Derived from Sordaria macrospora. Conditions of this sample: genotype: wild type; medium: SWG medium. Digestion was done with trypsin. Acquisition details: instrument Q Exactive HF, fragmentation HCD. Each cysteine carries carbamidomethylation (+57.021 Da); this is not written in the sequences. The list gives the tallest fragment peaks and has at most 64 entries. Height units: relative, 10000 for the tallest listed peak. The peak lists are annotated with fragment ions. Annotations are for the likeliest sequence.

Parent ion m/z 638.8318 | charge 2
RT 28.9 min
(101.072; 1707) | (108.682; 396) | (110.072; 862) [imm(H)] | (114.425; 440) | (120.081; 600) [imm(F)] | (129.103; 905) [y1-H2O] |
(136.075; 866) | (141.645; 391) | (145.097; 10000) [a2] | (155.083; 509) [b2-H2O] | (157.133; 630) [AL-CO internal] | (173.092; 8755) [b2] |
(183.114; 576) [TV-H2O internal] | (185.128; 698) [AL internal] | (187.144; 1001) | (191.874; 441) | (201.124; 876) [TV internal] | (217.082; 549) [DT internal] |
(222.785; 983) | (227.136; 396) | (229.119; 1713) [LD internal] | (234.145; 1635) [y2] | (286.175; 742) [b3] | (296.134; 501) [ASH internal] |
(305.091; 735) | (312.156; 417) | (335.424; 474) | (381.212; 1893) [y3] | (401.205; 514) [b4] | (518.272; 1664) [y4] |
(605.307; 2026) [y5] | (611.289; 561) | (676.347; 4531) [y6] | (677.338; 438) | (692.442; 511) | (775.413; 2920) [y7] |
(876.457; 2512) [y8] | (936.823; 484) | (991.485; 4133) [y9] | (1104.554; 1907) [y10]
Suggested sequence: TALDTVASHFSK
Probability correct: 0.99
Chemical formula: C56H89N15O19
Calculated mass: 1275.6459 Da
Intensity explained: 83%
Bond coverage: 9 of 11
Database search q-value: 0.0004
Source protein: Alanine--tRNA ligase (ALA1, A0A8S8ZG11)
Protein positions: 973-984
Species: Sordaria macrospora